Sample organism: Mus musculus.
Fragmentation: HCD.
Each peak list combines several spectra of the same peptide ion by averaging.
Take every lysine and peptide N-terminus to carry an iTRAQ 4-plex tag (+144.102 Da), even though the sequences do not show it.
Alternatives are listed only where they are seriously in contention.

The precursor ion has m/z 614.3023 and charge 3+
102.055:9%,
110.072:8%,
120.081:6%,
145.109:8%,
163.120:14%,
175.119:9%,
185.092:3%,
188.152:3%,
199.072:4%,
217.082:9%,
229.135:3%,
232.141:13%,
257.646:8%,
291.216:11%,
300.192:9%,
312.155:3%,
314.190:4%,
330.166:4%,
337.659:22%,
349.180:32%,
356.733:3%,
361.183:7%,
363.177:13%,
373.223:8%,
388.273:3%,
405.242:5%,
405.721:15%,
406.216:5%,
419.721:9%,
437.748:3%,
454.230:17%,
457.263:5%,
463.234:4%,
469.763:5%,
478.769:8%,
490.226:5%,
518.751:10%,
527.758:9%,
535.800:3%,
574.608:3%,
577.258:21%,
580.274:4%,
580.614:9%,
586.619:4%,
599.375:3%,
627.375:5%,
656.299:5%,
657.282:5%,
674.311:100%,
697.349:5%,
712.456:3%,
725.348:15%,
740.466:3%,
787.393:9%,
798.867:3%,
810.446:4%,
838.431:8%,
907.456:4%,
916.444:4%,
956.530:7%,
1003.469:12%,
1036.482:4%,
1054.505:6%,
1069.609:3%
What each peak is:
  175.119 y1+ +R
  232.141 y2+ +G
  361.183 y3+ +E
  490.226 y4+ +E
  577.258 y5+ +S
  674.311 y6+ +P
  337.659 y6++
  787.393 y7+ +L
  916.444 y8+ +E
  1003.469 y9+ +S
  725.348 b5+
  363.177 b5++
  838.431 b6+ +I
  419.721 b6++
  463.234 b7++ +S
  1054.505 b8+ +E
  527.758 b8++
  656.299 y6-H2O+
  657.282 y6-NH3+
  457.263 b3-H3PO4+
  229.135 b3-H3PO4++
  257.646 b4-H3PO4++
  627.375 b5-H3PO4+
  314.190 b5-H3PO4++
  907.456 b7-H2O+
  454.230 b7-H2O++
  956.530 b8-H3PO4+
  478.769 b8-H3PO4++
  518.751 b8-H2O++
  1069.609 b9-H3PO4+
  697.349 a5+
  810.446 a6+
  185.092 int(PS)
  199.072 int(SE-H2O)
  217.082 int(SE)
  312.155 int(ISE-H2O)
  330.166 int(ISE)
  102.055 immonium E
  145.109 tag ion
Peptide: RSS[Phospho]GLISELPSEEGR
Probability: 60%
Could also be: RS[Phospho]SGLISELPSEEGR (35%)
Too few site-determining ions to place the modification firmly.